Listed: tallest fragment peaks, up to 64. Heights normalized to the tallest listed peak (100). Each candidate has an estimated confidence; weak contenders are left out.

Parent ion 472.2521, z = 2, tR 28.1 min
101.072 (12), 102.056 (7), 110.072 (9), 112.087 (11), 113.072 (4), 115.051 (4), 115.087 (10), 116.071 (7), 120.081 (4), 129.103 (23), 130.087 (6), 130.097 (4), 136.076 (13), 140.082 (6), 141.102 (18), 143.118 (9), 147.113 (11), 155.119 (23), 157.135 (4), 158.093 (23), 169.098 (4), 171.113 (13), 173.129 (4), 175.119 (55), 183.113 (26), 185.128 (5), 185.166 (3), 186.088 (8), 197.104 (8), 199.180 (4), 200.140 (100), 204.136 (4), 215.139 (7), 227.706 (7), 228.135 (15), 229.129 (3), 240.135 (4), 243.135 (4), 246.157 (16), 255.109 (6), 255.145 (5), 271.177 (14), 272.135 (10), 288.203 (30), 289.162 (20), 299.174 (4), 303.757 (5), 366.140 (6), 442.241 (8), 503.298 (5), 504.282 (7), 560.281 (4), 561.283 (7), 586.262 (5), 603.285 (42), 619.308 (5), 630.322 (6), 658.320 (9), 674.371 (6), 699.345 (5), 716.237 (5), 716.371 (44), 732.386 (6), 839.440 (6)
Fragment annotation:
ion	m/z
a2	200.14
y1	175.12
y6	716.37
y5	603.29
y1-NH3	158.09
y2	289.16
b2	228.14
LG internal	171.11
imm Q	101.07
imm R-NH3	112.09
y2-NH3	272.14
LG-CO internal	143.12
GQ internal	186.09
imm E	102.06
y5-NH3	586.26
y6-NH3	699.35
LGQ internal	299.17
Sequence: NILGQENR
Match confidence: 95%
Calculated monoisotopic mass: 942.4883 Da
Error: +1.4 ppm
Intensity explained: 50%
Protein: Isovaleryl-CoA dehydrogenase, mitochondrial (Ivd, Q9VSL9)
Protein positions: 261-268
Neutral mass: 942.490 Da
Residues the ladder does not order: N1-I2, G4-E6

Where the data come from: The sample material stems from Drosophila melanogaster. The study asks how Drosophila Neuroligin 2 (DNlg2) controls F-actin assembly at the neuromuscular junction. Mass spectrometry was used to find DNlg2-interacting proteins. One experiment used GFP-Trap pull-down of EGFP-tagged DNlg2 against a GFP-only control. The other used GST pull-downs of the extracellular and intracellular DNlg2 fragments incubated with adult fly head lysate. Enzyme used for proteolysis: trypsin. The measurements used Q Exactive as the mass spectrometer and HCD for fragmentation.